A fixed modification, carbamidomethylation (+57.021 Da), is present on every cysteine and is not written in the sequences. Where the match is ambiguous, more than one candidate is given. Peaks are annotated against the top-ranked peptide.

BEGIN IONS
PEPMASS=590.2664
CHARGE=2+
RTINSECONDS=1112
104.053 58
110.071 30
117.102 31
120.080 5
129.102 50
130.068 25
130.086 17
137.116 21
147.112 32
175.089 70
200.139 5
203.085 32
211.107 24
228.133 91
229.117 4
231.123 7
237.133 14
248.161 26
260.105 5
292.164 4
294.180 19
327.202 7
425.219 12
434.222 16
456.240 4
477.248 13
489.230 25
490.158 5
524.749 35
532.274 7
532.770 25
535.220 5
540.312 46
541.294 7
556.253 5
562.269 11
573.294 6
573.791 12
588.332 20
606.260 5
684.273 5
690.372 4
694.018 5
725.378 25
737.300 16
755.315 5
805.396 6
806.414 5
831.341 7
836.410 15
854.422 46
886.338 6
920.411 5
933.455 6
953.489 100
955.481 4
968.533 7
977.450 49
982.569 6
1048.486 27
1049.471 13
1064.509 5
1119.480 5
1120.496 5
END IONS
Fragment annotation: 104.05: immonium M, 110.07: immonium H, 120.08: immonium F, 129.10: y(1)-18, 130.09: y(1)-17, 147.11: y(1), 175.09: a(2), 203.09: b(2), 260.11: b(3), 294.18: y(2), 425.22: y(3), 489.23: y(8)^2, 490.16: b(5), 524.75: y(9)^2, 690.37: y(5), 737.30: b(7)-18, 755.32: b(7), 805.40: y(6), 977.45: y(8), 1048.49: y(9)
Candidate: MAGDDKHMFK 99%
Modifications: none | Elemental formula: C50H78N14O15S2 | Intensity explained: 41% | Protein: Repressor of RNA polymerase III transcription MAF1 homolog (MAF1, Q9H063) | Position in protein: 36-45 | Observed mass: 1178.518 Da | Stretches of unproven order: K6-H7

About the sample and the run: Sample organism: Homo sapiens. Cleaved with trypsin. Ions fragmented via HCD.